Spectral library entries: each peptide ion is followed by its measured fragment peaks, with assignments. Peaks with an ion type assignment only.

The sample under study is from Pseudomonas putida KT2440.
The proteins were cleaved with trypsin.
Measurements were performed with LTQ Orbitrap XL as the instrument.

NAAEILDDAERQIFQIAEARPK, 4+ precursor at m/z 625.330
186.087 50 b2
201.086 26 internal AE
240.096 4 b3-NH3
257.124 16 b3
314.171 10 internal AEI
386.165 5 b4
471.300 26 y4
600.347 38 y5
671.382 100 y6
784.461 48 y7
828.971 4 y14++
886.478 5 y15++
912.516 25 y8
943.988 52 y16++
1000.528 49 y17++
1059.581 4 y9
Posterior probability: 99%

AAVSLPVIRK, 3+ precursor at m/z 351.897
84.081 12 K-NH3 immonium
86.097 100 L/I immonium
115.086 44 a2
129.102 11 y1-H2O
130.086 2 y1-NH3
143.081 24 b2
147.112 10 y1
187.107 9 internal VS
306.712 54 y5++
363.252 6 y6++
416.295 10 y3
612.417 68 y5
812.527 12 y7
Posterior probability: 99%